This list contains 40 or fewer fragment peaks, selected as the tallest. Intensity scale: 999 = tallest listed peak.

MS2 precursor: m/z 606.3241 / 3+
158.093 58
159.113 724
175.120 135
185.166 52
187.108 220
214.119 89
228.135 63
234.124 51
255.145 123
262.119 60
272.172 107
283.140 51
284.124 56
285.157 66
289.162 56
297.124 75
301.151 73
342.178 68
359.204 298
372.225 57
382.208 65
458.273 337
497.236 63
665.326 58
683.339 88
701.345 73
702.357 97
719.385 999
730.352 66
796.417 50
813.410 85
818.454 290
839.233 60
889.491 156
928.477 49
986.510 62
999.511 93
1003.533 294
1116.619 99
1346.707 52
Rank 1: SVGGVATEINAVNFVSPR (very high, 99%)
Molecular formula: C79H129N23O26
Mass error: +1.4 ppm
Intensity explained: 89%
Cleavages seen: 12 of 17
From protein: Photosystem II CP43 reaction center protein (psbC, P10898)
Residues: 394-411
Organism: Chlamydomonas reinhardtii
Observed mass: 1815.950 Da
Specificity: one end was not made by the enzyme
Fragment ions: 158.093 (y1-NH3) | 159.113 (a2) | 175.120 (y1) | 187.108 (b2) | 214.119 (internal VN) | 228.135 (internal IN) | 234.124 (internal NF-CO) | 255.145 (y2-NH3) | 262.119 (internal NF) | 272.172 (y2) | 283.140 (b4-H2O) | 285.157 (internal NAV) | 301.151 (b4) | 342.178 (y3-NH3) | 359.204 (y3) | 382.208 (b5-H2O) | 458.273 (y4) | 683.339 (b8-H2O) | 701.345 (b8) | 702.357 (y6-NH3) | 719.385 (y6) | 796.417 (b9-H2O) | 818.454 (y7) | 889.491 (y8) | 928.477 (b10) | 986.510 (y9-NH3) | 999.511 (b11) | 1003.533 (y9) | 1116.619 (y10) | 1346.707 (y12)

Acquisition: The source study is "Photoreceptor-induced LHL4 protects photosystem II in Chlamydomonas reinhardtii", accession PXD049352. Sample origin: Chlamydomonas reinhardtii. Proteins were digested with trypsin. Instrument of acquisition: Orbitrap Exploris 480.